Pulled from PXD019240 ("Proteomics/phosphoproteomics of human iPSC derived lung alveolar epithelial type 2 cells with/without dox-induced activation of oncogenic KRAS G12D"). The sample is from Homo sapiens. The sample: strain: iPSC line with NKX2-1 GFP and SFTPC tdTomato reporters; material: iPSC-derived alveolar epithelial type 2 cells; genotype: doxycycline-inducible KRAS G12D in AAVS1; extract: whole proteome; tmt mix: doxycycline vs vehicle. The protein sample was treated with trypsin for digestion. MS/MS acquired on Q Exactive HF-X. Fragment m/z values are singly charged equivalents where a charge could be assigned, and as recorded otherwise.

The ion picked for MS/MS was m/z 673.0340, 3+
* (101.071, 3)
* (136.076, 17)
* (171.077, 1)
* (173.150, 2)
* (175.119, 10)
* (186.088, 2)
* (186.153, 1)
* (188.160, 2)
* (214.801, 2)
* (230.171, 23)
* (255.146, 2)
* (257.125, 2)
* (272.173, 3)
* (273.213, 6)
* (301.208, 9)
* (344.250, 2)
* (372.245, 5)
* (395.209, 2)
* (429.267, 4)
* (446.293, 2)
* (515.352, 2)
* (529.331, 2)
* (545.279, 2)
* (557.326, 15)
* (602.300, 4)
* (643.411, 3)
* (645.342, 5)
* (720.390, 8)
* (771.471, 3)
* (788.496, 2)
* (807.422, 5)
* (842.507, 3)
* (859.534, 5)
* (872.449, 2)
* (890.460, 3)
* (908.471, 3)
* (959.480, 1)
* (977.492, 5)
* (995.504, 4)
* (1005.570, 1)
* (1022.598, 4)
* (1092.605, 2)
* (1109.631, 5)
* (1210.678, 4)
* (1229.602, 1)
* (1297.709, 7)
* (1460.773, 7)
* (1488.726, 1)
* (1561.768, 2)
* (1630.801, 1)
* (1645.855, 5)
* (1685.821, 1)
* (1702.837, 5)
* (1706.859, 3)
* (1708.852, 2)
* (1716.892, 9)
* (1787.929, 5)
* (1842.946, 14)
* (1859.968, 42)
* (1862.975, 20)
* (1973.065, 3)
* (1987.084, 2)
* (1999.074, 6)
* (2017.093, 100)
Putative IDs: {"[TMT6plex]-AAGQYSTSYAQQK[TMT6plex]R": 0.99}
Modifications: a TMT 6/10/11-plex tag on the N-terminus and a TMT 6/10/11-plex tag on K13 | Theoretical neutral mass: 2016.0794 Da | Order not shown by the fragments: Q11-K13
Annotated peaks: 2017.093 -> precursor, 230.171 -> intact tag, 136.076 -> Imm-Y, 557.326 -> b4, 175.119 -> y1, 301.208 -> b1, 1716.892 -> y13, 720.390 -> b5, 1297.709 -> y9, 1460.773 -> y10, 273.213 -> a1, 807.422 -> b6, 1109.631 -> y7, 859.534 -> y5, 1645.855 -> y12, 977.492 -> b8-18, 372.245 -> b2, 1022.598 -> y6, 1210.678 -> y8, 429.267 -> b3, 995.504 -> b8, 842.507 -> y5-17, 643.411 -> y3-17, 908.471 -> b7, 890.460 -> b7-18, 101.071 -> Imm-Q, 771.471 -> y4-17, 515.352 -> y2-17, 788.496 -> y4, 529.331 -> a4, 257.125 -> internal-QQ, 1092.605 -> y7-17, 186.088 -> internal-GQ, 344.250 -> a2, 1229.602 -> b10, 1005.570 -> y6-17